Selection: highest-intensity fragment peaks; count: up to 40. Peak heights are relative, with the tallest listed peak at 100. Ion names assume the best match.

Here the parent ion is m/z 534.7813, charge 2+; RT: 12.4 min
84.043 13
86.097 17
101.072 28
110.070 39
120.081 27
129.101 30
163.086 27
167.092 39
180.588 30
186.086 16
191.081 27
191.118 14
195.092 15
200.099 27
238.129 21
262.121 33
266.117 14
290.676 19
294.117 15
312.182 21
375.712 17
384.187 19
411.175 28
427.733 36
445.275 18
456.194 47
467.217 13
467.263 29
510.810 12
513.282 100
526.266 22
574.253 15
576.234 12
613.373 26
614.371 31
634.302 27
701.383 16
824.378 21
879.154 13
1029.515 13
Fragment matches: {"y4": 445.275, "y6 +PA": 613.373, "y7++ +H": 375.712, "b1 +[Carbamyl]-F": 191.081, "b2 +A": 262.121, "b4 +GH": 456.194, "y1-H2O": 129.101, "a1": 163.086, "prec-NH3++": 526.266, "imm(Q-NH3)": 84.043, "imm(Q)": 101.072, "imm(H)": 110.070, "imm(F)": 120.081}
Peptide matches:
1. [Carbamyl]-FAGHPAAQVK: 0.90
Modifications: carbamylation on the N-terminus; Elemental formula: C48H73N15O13; Calculated mass: 1067.5512 Da; Matched intensity: 36%; Bond coverage: 5 of 9; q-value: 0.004; Observed mass: 1067.548 Da

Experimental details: Protein digestion was performed with trypsin. Fragmentation method: CID.